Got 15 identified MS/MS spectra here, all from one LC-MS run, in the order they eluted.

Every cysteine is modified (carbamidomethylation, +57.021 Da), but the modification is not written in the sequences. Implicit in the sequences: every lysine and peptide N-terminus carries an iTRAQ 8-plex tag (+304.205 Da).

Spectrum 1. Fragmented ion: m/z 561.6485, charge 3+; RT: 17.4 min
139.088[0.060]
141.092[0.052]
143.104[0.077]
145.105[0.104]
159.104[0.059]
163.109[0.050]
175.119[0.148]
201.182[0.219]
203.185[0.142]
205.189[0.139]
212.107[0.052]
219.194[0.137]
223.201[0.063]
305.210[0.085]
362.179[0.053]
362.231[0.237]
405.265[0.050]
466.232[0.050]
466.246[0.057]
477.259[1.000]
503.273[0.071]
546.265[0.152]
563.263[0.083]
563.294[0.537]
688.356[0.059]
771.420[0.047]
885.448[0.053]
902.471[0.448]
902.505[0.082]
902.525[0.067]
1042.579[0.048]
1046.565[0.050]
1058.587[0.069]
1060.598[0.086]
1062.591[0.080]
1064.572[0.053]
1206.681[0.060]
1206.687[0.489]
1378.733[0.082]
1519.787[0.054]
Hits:
#1 GDPNKPSGFR | 99%
Precursor mass error: -7.4 ppm
Protein: PDZ and LIM domain 1 (PDLIM1, A0ABI7XWP8)
Position in protein: 263-272
Organism: Felis catus
Assignments: [(175.119, "y1"), (305.210, "cleaved tag"), (362.179, "y3-17"), (362.231, "b1"), (466.246, "y4"), (477.259, "b2"), (546.265, "y5-17"), (563.294, "y5"), (688.356, "b4"), (1206.687, "y8")]

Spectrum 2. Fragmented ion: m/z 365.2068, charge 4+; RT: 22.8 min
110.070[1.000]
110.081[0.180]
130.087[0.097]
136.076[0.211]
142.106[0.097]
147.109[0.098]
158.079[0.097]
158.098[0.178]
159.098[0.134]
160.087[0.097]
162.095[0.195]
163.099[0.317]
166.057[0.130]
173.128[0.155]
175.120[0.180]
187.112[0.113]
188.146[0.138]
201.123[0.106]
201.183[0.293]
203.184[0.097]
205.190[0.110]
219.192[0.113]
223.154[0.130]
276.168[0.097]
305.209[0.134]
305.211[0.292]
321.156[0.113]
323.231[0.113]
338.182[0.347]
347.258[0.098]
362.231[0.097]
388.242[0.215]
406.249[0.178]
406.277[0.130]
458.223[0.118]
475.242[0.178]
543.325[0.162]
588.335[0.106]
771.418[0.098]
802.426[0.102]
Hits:
#1 THIDVIHYR | 99%
Precursor mass error: -7.7 ppm
Protein: DNA replication licensing factor MCM4 (MCM4, A0ABI7XUZ6)
Position in protein: 430-438
Organism: Felis catus
Assignments: [(110.070, "imm H"), (136.076, "imm Y"), (175.120, "y1"), (321.156, "y2-17"), (338.182, "y2"), (458.223, "y3-17"), (475.242, "y3"), (543.325, "b2"), (588.335, "y4"), (771.418, "b4"), (802.426, "y6")]

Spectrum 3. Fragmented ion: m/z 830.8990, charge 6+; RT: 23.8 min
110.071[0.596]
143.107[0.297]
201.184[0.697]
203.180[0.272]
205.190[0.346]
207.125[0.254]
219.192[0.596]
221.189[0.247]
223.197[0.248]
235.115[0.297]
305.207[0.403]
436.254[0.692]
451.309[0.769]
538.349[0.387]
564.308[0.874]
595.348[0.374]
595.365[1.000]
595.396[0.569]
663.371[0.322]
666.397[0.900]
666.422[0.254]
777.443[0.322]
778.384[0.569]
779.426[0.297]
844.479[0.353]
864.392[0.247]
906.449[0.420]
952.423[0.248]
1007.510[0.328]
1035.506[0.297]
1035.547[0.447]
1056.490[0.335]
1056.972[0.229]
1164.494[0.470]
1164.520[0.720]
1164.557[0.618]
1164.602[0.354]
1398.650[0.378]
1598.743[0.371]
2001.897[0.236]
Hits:
#1 MQVDQEEPHAEEQQQHTPAENKAESEEMETSQAGSK | 90%
Precursor mass error: -1.0 ppm
Protein: Heat shock 70 kDa protein 4 (HSPA4, A0ABI7ZTF3)
Position in protein: 540-575
Organism: Felis catus
Assignments: [(110.071, "imm H"), (436.254, "b1"), (538.349, "y2"), (564.308, "b2"), (595.365, "y3"), (663.371, "b3"), (666.397, "y4"), (777.443, "y5-17"), (844.479, "PAENK internal"), (864.392, "b12^2"), (906.449, "b5"), (1007.510, "a6"), (1035.506, "b6"), (1056.490, "b15^2"), (1164.557, "b7"), (1398.650, "b9"), (1598.743, "b11")]

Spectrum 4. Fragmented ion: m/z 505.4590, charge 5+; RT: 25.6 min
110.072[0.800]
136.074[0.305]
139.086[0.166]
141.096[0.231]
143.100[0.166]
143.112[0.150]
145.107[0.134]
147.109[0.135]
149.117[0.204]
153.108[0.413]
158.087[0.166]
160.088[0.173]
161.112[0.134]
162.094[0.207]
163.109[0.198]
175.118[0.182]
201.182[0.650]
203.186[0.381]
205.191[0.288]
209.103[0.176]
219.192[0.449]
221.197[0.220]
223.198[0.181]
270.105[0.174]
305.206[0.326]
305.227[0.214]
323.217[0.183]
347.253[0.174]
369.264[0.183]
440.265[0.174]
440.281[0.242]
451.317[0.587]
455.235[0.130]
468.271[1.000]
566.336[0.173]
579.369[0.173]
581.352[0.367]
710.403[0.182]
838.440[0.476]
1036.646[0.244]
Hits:
#1 YLETPGDENEHAHFQK | 90%
Precursor mass error: -2.6 ppm
Protein: Amyloid-beta A4 protein (APP, A0ABI7YBX5)
Position in protein: 391-406
Organism: Felis catus
Assignments: [(110.072, "imm H"), (136.074, "imm Y"), (270.105, "PGD internal"), (440.281, "a1"), (451.317, "y1"), (468.271, "b1"), (579.369, "y2"), (581.352, "b2"), (710.403, "b3")]

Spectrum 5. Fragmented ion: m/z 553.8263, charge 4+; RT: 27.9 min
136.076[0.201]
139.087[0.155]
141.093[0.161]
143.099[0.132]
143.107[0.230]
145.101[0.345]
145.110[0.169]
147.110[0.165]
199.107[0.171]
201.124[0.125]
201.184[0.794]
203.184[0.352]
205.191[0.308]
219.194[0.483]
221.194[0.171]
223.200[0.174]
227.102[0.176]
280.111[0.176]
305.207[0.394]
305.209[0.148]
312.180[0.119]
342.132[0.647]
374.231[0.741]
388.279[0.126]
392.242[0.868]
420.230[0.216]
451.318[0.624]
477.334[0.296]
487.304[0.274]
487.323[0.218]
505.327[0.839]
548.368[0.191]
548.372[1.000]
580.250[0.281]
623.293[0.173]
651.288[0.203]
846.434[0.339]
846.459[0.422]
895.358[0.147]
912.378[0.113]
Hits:
#1 SLPEDLADSKPK | 90%
Precursor mass error: -5.3 ppm
Protein: Deoxynucleoside triphosphate triphosphohydrolase SAMHD1 (SAMHD1, A0ABI8AJ15)
Position in protein: 475-486
Organism: Felis catus
Assignments: [(342.132, "PED internal"), (392.242, "b1"), (451.318, "y1"), (477.334, "a2"), (487.323, "b2-18"), (505.327, "b2"), (548.372, "y2"), (846.459, "b5")]

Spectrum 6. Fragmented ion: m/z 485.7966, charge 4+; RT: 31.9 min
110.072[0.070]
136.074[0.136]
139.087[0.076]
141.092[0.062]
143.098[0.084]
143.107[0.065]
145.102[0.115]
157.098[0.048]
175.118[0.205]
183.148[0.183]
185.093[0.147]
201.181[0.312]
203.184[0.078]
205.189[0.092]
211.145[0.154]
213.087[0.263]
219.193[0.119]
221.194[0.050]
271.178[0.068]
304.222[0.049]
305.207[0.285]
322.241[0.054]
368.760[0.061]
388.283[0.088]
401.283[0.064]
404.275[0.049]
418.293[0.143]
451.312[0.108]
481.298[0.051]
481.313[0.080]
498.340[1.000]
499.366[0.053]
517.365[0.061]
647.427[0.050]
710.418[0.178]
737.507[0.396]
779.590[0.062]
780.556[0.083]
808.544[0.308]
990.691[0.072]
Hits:
#1 KAPLPDPDPLLR | 99%
Precursor mass error: -7.4 ppm
Protein: Pro-interleukin-16 (IL16, A0ABI7ZVL7)
Position in protein: 1091-1102
Organism: Felis catus
Assignments: [(175.118, "y1"), (183.148, "PL-28 internal"), (185.093, "PD-28 internal"), (211.145, "PL internal"), (213.087, "PD internal"), (271.178, "y2-17"), (401.283, "y3"), (481.298, "prec-18^4"), (481.313, "y4-17"), (498.340, "y4"), (710.418, "y6"), (737.507, "b1"), (780.556, "a2"), (808.544, "b2")]

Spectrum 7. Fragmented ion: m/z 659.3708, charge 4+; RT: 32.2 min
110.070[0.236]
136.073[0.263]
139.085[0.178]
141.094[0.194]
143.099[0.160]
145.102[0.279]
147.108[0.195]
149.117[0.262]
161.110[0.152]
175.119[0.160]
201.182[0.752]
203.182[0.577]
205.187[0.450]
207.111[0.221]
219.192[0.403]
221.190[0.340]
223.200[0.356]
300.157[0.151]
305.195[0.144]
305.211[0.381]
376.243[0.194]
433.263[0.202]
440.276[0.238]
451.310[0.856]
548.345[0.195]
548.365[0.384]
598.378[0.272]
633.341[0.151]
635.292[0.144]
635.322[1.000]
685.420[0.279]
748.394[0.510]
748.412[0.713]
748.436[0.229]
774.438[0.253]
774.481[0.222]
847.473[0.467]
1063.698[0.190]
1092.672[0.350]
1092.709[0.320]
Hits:
#1 KINQLSEENGDLSFK | 90%
Precursor mass error: -9.5 ppm
Protein: Nuclear mitotic apparatus protein 1 N-terminal hook domain-containing protein (NUMA1, A0ABI8A9V2)
Position in protein: 311-325
Organism: Felis catus
Assignments: [(305.211, "cleaved tag"), (451.310, "y1"), (598.378, "y2"), (685.420, "y3"), (1092.709, "b4")]

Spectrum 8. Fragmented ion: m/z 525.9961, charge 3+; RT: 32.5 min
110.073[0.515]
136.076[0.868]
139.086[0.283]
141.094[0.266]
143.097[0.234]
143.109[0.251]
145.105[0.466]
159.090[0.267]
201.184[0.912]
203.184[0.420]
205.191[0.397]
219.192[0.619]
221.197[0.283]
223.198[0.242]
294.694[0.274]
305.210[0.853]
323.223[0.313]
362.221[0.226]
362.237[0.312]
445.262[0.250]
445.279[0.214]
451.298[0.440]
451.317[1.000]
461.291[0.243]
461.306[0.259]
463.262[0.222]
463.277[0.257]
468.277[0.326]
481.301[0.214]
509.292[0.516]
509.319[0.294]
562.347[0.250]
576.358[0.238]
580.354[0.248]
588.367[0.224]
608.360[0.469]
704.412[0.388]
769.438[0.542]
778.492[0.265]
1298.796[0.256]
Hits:
#1 GFVLGPIHK | 95%
Precursor mass error: -5.9 ppm
Protein: Glycosyl hydrolase family 13 catalytic domain-containing protein (SLC3A2, A0ABI8A966)
Position in protein: 160-168
Organism: Felis catus
Assignments: [(110.073, "imm H"), (294.694, "y2^2"), (362.237, "b1"), (451.317, "y1"), (481.301, "a2"), (588.367, "y2"), (608.360, "b3"), (778.492, "b5")]

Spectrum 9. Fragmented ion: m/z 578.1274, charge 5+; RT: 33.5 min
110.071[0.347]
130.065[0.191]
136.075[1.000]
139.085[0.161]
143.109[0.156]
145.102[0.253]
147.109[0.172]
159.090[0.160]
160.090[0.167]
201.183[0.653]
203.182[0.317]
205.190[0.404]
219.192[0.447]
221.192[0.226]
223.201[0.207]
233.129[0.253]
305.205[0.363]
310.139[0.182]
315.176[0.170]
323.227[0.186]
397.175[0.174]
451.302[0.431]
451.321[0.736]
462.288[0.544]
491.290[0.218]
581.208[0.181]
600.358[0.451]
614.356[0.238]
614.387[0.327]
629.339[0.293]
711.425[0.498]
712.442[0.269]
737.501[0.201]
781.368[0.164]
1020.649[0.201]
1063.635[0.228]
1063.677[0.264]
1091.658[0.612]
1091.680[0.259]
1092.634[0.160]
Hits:
#1 KGEPAPPDSDSPLYLPYK | 90%
Precursor mass error: +2.2 ppm
Protein: Ribosome receptor lysine/proline rich domain-containing protein (RRBP1, A0ABI7VW53)
Position in protein: 711-728
Organism: Felis catus
Assignments: [(136.075, "imm Y"), (310.139, "PPD internal"), (451.321, "y1"), (462.288, "b3^2"), (614.387, "y2"), (711.425, "y3"), (737.501, "b1"), (1020.649, "b4"), (1091.658, "b5")]

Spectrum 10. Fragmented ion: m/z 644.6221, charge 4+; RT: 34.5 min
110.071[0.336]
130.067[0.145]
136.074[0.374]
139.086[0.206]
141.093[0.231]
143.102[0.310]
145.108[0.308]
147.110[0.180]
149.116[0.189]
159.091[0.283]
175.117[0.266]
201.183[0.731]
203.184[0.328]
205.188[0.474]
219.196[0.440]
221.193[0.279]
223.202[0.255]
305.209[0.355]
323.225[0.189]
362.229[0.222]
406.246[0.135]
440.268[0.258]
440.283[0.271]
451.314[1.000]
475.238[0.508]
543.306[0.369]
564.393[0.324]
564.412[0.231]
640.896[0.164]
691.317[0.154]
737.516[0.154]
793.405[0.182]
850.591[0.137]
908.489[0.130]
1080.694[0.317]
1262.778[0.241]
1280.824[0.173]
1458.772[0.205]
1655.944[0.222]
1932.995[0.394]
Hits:
#1 KLTELSMQDEEVIK | 90%
Precursor mass error: -4.4 ppm
Protein: Mitochondrial import inner membrane translocase subunit (TIMM10, A0ABI7ZAG0)
Position in protein: 68-81
Organism: Felis catus
Assignments: [(305.209, "cleaved tag"), (451.314, "y1"), (564.393, "y2"), (640.896, "b6^2"), (737.516, "b1"), (850.591, "b2"), (1080.694, "b4"), (1262.778, "b6-18"), (1280.824, "b6")]

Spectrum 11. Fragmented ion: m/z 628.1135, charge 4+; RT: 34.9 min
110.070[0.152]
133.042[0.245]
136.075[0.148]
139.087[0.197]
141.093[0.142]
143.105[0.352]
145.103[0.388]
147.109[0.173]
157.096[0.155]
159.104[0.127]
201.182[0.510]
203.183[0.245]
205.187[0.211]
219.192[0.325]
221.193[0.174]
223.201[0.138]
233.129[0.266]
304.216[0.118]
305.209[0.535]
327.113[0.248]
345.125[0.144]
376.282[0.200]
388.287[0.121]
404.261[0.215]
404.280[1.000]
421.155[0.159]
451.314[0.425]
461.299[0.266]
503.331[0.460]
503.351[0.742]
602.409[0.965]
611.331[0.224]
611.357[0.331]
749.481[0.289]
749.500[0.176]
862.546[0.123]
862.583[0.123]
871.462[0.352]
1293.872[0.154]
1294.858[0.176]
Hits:
#1 VVVFIKPSCPYCK | 99%
Precursor mass error: -4.6 ppm
Protein: Glutaredoxin-1 (GLRX, A0ABI7WSP4)
Position in protein: 15-27
Organism: Felis catus
Assignments: [(133.042, "imm C(cam)"), (136.075, "imm Y"), (376.282, "a1"), (404.280, "b1"), (421.155, "CPY internal"), (451.314, "y1"), (503.351, "b2"), (602.409, "b3"), (611.357, "y2"), (749.481, "b4"), (862.583, "b5"), (871.462, "y4"), (1294.858, "b6")]

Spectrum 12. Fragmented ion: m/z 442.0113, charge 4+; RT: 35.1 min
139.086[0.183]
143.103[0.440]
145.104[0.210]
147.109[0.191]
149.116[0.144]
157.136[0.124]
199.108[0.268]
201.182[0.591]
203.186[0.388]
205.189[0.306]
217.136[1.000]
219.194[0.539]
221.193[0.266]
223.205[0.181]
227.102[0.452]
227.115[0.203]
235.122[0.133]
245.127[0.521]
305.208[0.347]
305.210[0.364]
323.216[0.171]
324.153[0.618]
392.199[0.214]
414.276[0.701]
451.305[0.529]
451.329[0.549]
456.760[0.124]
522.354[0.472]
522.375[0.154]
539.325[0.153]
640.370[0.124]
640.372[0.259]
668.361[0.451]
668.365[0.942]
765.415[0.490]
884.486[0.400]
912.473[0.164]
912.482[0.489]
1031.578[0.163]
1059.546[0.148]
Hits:
#1 HPEPFFALAK | 98%
Precursor mass error: -1.3 ppm
Protein: NAD-dependent protein deacetylase sirtuin-2 (SIRT2, A0ABI8A887)
Position in protein: 171-180
Organism: Felis catus
Assignments: [(305.210, "cleaved tag"), (324.153, "PEP internal"), (414.276, "a1"), (522.354, "y2"), (539.325, "b2"), (640.372, "a3"), (668.365, "b3"), (765.415, "b4"), (884.486, "a5"), (912.482, "b5"), (1059.546, "b6")]

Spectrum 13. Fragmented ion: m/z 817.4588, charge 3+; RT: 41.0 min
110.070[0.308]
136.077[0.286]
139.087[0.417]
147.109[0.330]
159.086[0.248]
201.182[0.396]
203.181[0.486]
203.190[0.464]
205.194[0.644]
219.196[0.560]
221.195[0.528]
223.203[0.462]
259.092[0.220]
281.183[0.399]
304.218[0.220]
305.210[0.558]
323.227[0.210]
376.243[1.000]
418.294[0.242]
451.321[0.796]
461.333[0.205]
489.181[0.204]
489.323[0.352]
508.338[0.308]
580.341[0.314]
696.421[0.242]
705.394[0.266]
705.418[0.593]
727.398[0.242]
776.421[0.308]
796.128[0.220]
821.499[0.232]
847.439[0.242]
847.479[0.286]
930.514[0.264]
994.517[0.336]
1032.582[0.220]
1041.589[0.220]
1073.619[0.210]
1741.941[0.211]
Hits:
#1 AITDAAM(+15.99)MAEELKK | 85%
#2 something else | 15%
Precursor mass error: -5.8 ppm
Assignments: [(305.210, "cleaved tag"), (376.243, "b1"), (451.321, "y1"), (461.333, "a2"), (705.418, "b4"), (796.128, "prec-64^3"), (847.479, "b6"), (930.514, "b7-64"), (994.517, "b7")]

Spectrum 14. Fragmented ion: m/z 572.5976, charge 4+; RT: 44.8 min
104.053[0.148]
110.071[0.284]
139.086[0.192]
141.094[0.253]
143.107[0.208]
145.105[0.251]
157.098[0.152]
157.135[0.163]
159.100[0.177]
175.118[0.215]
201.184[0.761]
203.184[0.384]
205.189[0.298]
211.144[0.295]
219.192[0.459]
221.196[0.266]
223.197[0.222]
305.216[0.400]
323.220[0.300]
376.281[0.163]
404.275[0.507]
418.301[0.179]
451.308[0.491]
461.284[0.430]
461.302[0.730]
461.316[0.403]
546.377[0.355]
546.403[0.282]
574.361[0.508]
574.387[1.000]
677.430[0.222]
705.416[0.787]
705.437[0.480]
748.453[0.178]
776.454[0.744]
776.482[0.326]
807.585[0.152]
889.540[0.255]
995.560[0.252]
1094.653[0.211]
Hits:
#1 VGLMAIVDEATKK | 99%
Precursor mass error: -5.9 ppm
Protein: Apolipoprotein A-I (APOA1, A0ABI7YH13)
Position in protein: 300-312
Organism: Felis catus
Assignments: [(104.053, "imm M"), (376.281, "a1"), (404.275, "b1"), (461.302, "b2"), (546.403, "a3"), (574.387, "b3"), (677.430, "a4"), (705.437, "b4"), (776.454, "b5"), (889.540, "b6")]

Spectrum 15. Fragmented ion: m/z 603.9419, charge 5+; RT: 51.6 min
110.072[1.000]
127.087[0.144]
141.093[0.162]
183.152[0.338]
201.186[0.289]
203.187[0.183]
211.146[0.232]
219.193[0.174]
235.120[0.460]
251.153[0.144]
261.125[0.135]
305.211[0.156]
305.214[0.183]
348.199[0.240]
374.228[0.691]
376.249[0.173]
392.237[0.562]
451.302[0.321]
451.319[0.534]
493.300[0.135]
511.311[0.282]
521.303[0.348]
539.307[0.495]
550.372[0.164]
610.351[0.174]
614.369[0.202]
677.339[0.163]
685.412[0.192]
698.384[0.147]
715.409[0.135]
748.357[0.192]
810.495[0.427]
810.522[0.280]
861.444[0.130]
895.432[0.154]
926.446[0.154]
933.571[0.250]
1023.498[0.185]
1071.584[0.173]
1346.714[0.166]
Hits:
#1 SFAPILPHLAEEAFQHIPYVK | 90%
Precursor mass error: -3.7 ppm
Protein: isoleucine--tRNA ligase (IARS2, A0ABI7W322)
Position in protein: 860-880
Organism: Felis catus
Assignments: [(110.072, "imm H"), (305.211, "cleaved tag"), (392.237, "b1"), (451.319, "y1"), (511.311, "a2"), (521.303, "b2-18"), (539.307, "b2"), (610.351, "b3"), (698.384, "b16^3"), (810.495, "y4"), (933.571, "b6")]

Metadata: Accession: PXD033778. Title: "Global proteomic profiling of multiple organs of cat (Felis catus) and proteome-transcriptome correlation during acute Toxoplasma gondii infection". The sample analysed here came from Felis catus. The sample: time: 7 days post-infection. For digestion, trypsin was used. The experiment used TripleTOF 5600 as its mass spectrometer.